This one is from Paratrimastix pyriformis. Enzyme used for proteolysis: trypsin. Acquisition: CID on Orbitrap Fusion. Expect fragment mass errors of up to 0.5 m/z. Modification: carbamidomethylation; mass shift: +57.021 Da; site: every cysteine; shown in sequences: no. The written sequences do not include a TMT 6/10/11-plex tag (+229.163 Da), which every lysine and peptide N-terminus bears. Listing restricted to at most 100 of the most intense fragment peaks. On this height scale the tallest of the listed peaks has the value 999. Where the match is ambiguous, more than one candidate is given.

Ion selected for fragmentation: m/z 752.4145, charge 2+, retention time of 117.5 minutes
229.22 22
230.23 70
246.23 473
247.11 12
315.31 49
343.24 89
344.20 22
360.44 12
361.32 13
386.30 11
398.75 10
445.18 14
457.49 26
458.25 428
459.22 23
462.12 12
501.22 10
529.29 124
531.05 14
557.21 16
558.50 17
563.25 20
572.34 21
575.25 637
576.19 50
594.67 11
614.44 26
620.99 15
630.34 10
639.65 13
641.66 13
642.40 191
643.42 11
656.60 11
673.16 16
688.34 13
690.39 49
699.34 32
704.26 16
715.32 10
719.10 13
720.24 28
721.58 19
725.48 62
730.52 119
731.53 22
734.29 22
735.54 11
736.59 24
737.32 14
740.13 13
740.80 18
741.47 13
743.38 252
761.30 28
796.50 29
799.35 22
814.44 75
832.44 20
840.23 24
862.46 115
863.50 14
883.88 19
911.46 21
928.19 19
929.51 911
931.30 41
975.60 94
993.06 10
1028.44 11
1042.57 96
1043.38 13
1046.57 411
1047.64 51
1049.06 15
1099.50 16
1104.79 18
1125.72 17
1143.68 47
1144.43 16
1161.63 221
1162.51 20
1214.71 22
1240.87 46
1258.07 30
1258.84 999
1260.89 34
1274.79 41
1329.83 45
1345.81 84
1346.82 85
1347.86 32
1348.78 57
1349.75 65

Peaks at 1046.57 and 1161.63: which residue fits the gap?
It works out to 115.06, which fits aspartate (D) (residue mass 115.03).

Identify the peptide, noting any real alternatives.
IDALTADLTDAR
Conf.: very high
Not ruled out: none close

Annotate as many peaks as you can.
  246.23 y2 +AR
  575.25 y5 +LTD
  690.39 y6 +D
  761.30 y7 +A
  862.46 y8 +T
  975.60 y9 +L
  1046.57 y10 +A
  1161.63 y11 +D
  343.24 b1 +I
  458.25 b2 +D
  529.29 b3 +A
  642.40 b4 +L
  814.44 b6 +TA
  929.51 b7 +D
  1042.57 b8 +L
  1143.68 b9 +T
  1258.84 b10 +D
  1329.83 b11 +A
  229.22 y2-NH3
  725.48 b5-H2O
  796.50 b6-H2O
  911.46 b7-H2O
  315.31 a1
  614.44 a4
  459.22 b2 13C
  576.19 y5 13C
  643.42 b4 13C
  863.50 y8 13C
  1043.38 b8 13C
  1047.64 y10 13C
  1162.51 y11 13C

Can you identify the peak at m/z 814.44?
m/z 814.44 represents b6, namely the first 6 residues (IDALTA), charge 1+.

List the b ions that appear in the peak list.
b1, b2, b3, b4, b6, b7, b8, b9, b10 and b11.

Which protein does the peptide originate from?
Uncharacterized protein (PAPYR_6897, A0ABQ8UGV2), residues 1472 to 1483.

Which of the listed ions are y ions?
y2, y5, y6, y7, y8, y9, y10 and y11.